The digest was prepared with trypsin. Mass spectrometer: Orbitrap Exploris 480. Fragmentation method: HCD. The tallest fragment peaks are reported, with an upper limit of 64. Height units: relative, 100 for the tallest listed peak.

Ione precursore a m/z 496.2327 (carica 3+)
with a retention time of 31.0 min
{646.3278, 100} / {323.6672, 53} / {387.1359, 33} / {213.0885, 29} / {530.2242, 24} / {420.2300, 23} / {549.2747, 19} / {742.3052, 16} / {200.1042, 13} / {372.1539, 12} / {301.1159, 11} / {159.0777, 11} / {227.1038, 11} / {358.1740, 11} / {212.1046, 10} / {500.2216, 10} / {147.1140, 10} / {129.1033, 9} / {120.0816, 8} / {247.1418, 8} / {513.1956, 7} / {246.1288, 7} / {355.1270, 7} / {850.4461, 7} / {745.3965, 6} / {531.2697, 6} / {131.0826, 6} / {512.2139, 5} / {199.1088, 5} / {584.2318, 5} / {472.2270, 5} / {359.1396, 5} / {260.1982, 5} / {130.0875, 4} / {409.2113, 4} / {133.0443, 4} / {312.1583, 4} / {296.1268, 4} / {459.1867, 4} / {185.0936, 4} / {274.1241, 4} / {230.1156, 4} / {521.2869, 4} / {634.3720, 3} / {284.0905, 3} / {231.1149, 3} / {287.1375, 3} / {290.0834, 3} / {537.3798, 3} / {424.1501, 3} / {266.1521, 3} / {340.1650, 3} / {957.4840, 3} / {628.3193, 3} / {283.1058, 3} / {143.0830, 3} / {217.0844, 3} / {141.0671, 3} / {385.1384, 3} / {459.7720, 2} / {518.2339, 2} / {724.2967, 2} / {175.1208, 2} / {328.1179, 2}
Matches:
* ASAQGDPDVPEC[Carbamidomethyl]LK (confidence 99%)
Modified residues: carbamidomethylation on C12; Chemical formula: C61H99N17O24S; Precursor error: -0.5 ppm; Matched intensity: 84%; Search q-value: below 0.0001; Precursor neutral mass: 1485.676 Da
Labelled peaks: [(646.3278, "y5"), (323.6672, "y5++"), (387.1359, "internal PEC[Carbamidomethyl]"), (213.0885, "internal DP"), (530.2242, "b6"), (420.2300, "y3"), (549.2747, "y4"), (742.3052, "b8"), (200.1042, "internal AQ"), (372.1539, "internal AQGD"), (301.1159, "internal QGD"), (159.0777, "b2"), (227.1038, "internal PE"), (358.1740, "b4"), (212.1046, "b3-H2O"), (500.2216, "internal PEC[Carbamidomethyl]L"), (147.1140, "y1"), (129.1033, "y1-H2O"), (513.1956, "b6-NH3"), (246.1288, "internal C[Carbamidomethyl]L-CO"), (745.3965, "y6"), (131.0826, "a2"), (512.2139, "b6-H2O"), (199.1088, "internal PE-CO"), (260.1982, "y2"), (130.0875, "y1-NH3"), (409.2113, "internal PDVP"), (133.0443, "imm C(cam)"), (312.1583, "internal PDV"), (185.0936, "internal DP-CO"), (274.1241, "internal C[Carbamidomethyl]L"), (230.1156, "b3"), (287.1375, "internal SAQ"), (290.0834, "internal EC[Carbamidomethyl]"), (340.1650, "b4-H2O"), (957.4840, "y8"), (628.3193, "y5-H2O"), (141.0671, "b2-H2O"), (385.1384, "internal GDPD"), (724.2967, "b8-H2O"), (328.1179, "internal DPD")]